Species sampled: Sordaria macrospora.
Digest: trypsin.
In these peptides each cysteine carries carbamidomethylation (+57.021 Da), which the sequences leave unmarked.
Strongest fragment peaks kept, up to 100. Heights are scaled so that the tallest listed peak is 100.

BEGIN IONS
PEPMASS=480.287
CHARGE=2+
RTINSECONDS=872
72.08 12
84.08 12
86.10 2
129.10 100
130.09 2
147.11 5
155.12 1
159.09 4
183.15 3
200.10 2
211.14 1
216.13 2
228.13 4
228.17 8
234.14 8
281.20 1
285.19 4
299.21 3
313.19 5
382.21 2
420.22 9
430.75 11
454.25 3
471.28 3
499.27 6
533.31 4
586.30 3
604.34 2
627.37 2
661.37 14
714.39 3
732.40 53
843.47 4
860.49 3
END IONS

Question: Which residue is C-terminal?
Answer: Lysine, written K.

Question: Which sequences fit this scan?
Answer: VKAGALWSK
Match probability: 99%

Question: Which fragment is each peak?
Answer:
m/z 147.11: y1 +K
m/z 234.14: y2 +S
m/z 420.22: y3 +W
m/z 533.31: y4 +L
m/z 604.34: y5 +A
m/z 661.37: y6 +G
m/z 732.40: y7 +A
m/z 860.49: y8 +K
m/z 430.75: y8^2
m/z 228.17: b2 +VK
m/z 299.21: b3 +A
m/z 129.10: y1-18
m/z 130.09: y1-17
m/z 216.13: y2-18
m/z 714.39: y7-18
m/z 843.47: y8-17
m/z 211.14: b2-17
m/z 281.20: b3-18
m/z 471.28: precursor-18^2
m/z 200.10: AGA internal
m/z 313.19: AGAL internal
m/z 72.08: Imm-V
m/z 84.08: Imm-K-17
m/z 86.10: Imm-L/I
m/z 159.09: Imm-W